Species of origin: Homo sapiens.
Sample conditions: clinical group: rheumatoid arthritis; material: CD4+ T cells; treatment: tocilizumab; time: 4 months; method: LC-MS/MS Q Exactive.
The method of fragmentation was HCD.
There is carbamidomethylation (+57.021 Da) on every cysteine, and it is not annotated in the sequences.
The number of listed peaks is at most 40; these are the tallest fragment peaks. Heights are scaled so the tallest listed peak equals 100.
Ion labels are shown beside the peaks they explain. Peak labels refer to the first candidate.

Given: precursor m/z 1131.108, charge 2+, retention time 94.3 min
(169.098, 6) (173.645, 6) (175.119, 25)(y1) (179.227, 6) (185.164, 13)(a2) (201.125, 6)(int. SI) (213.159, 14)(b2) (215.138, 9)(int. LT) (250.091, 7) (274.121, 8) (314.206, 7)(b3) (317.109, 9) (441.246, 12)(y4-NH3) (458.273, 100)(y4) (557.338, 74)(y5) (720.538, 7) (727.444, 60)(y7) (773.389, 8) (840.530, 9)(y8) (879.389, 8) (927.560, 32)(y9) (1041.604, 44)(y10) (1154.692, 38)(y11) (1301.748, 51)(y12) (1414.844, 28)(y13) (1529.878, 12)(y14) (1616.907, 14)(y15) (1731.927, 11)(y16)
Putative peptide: VLTTDN(+0.98)SDLFINSIGIVPSVR
P(correct): 0.55
Close rivals: VLTTDNSDLFINSIGIVPSVR with an M+1 precursor, probability 0.45
From protein: Prenylcysteine oxidase 1 (PCYOX1, Q9UHG3) | Protein positions: 370-390 | Measured neutral mass: 2260.201 Da